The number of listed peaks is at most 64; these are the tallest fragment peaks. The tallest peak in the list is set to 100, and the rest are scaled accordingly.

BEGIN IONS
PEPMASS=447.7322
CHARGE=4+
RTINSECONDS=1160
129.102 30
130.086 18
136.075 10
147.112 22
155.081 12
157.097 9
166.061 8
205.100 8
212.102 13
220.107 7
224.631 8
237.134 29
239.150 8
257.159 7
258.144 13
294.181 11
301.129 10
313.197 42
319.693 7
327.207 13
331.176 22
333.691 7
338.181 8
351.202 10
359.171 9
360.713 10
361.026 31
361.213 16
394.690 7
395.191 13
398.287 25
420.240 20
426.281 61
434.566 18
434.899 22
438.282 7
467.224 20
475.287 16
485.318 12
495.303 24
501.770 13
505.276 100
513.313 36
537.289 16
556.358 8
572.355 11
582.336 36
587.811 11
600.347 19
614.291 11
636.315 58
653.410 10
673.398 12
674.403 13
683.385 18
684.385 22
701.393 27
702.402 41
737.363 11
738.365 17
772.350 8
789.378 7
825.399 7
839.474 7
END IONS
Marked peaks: 129.10 y1-18; 130.09 y1-17; 136.08 imm(Y); 147.11 y1; 237.13 b2; 257.16 y2-18; 258.14 y2-17; 338.18 b3; 420.24 y7^2+; 467.22 b4; 475.29 y4; 501.77 y8^2+; 537.29 y9^2+; 587.81 y10^2+; 614.29 b5; 839.47 y7
Peptide: VHTEFTAYHNISLQK (confidence 0.50); VHTEFTAYHNLSLQK (confidence 0.50)
These differ only by I and L, which have the same mass.
Neutral mass: 1786.900 Da

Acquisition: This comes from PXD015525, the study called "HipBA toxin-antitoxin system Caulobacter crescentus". Species sampled: Caulobacter vibrioides NA1000. Recorded for this sample: strain: NA1000; material: cells; genotype: wild type; time: exponential phase; medium: PYE; extract: SCX fraction, IMAC phosphopeptide enrichment. Digestion of the proteins employed trypsin. The peptide ions were fragmented by HCD; the mass spectrometer was Q Exactive.